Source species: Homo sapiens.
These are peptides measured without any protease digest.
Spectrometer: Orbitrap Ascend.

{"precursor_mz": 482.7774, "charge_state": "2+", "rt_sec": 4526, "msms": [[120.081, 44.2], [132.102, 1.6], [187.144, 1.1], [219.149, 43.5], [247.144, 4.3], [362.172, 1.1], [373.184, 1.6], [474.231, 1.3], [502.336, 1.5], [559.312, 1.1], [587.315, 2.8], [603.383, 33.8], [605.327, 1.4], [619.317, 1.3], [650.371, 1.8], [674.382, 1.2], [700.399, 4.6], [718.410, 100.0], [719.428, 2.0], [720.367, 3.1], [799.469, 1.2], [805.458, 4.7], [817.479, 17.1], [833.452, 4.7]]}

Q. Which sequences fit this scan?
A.
1. FVDTRTLL (99%)

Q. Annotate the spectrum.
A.
132.102 → y1
502.336 → y4
603.383 → y5
718.410 → y6
817.479 → y7
247.144 → b2
362.172 → b3
619.317 → b5
720.367 → b6
833.452 → b7
700.399 → y6-H2O
799.469 → y7-H2O
219.149 → a2
805.458 → a7
373.184 → internal DTR
474.231 → internal DTRT
120.081 → imm(F)